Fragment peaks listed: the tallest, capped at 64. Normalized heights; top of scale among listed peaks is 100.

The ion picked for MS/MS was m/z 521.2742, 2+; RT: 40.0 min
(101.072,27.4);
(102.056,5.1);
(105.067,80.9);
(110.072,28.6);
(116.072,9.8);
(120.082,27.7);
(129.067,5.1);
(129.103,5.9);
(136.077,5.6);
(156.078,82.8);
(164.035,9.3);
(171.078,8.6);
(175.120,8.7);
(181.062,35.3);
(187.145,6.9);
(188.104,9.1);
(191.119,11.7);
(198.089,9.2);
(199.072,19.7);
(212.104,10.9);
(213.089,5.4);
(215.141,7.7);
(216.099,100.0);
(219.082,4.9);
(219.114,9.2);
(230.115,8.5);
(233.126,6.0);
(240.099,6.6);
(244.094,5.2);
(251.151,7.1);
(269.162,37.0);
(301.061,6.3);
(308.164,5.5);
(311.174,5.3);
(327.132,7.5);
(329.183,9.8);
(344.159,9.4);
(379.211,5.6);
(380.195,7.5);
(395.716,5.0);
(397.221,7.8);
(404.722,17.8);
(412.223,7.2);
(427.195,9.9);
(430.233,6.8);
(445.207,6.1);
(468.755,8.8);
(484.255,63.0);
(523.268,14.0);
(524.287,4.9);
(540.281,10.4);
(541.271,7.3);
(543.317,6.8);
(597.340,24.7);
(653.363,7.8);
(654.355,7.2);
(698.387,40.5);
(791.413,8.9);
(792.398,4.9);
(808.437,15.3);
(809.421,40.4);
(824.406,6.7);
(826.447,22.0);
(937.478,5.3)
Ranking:
* SQQTISQLH (0.99)
Elemental formula: C43H72N14O16
Cleavages seen: 7 of 8
From protein: Perilipin-2 (PLIN2, Q99541)
Taxon: Homo sapiens
Residues whose order the peaks leave open: S1-Q2
Peaks accounted for:
- 156.078: y1
- 269.162: y2
- 397.221: y3
- 484.255: y4
- 597.340: y5
- 698.387: y6
- 826.447: y7
- 216.099: b2
- 344.159: b3
- 445.207: b4
- 251.151: y2-H2O
- 379.211: y3-H2O
- 380.195: y3-NH3
- 808.437: y7-H2O
- 809.421: y7-NH3
- 404.722: y7-H2O 2+
- 937.478: y8-NH3
- 468.755: y8-H2O 2+
- 198.089: b2-H2O
- 199.072: b2-NH3
- 327.132: b3-NH3
- 427.195: b4-H2O
- 540.281: b5-H2O
- 541.271: b5-NH3
- 188.104: a2
- 187.145: int. TI-CO
- 212.104: int. QT-H2O
- 215.141: int. TI
- 230.115: int. QT
- 311.174: int. ISQ-H2O
- 329.183: int. ISQ
- 430.233: int. QTIS
- 101.072: imm(Q)
- 110.072: imm(H)

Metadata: Sample origin: Homo sapiens. Proteins analysed by LC-MS/MS on a Q Exactive. Experimental condition: method: Q Exactive, LC-MS/MS. MS/MS fragmentation: HCD.